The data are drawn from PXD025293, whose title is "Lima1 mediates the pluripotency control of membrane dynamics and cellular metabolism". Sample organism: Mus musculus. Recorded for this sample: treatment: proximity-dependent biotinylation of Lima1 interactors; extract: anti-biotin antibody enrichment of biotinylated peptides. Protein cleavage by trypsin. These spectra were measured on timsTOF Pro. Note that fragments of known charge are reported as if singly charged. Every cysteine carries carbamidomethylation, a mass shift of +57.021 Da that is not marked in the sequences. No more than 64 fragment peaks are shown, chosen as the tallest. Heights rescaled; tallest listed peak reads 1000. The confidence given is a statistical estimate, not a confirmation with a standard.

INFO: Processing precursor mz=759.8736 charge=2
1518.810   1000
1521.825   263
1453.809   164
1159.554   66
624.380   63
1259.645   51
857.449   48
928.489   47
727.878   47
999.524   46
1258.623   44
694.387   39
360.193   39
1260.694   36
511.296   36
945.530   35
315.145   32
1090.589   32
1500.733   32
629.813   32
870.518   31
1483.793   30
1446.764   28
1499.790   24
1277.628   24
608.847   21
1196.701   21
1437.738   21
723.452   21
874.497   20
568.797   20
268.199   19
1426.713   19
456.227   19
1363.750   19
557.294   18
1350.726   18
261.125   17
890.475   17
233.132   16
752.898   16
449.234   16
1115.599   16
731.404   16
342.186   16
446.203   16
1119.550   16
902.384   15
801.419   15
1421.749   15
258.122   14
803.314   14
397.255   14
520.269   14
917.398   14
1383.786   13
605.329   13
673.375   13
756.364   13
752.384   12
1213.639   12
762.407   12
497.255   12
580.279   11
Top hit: SGDSGGGMFVINLHK (prob. 90%)
Modifications: none
Formula: C65H103N19O21S
Monoisotopic mass: 1517.7297 Da
Precursor error: +2.0 ppm
Intensity explained: 8%
Bonds covered: 7 of 14
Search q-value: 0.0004
From protein: DNA-directed RNA polymerase III subunit RPC3 (Polr3c, Q9D483)
Position in protein: 325-339
Residues the ladder does not order: S1-D3, S4-G5, G6-M8, L13-K15
Assigned peaks: 624.380 is y5; 1259.645 is y12; 511.296 is y4; 870.518 is y7; 723.452 is y6; 1115.599 is y10; 397.255 is y3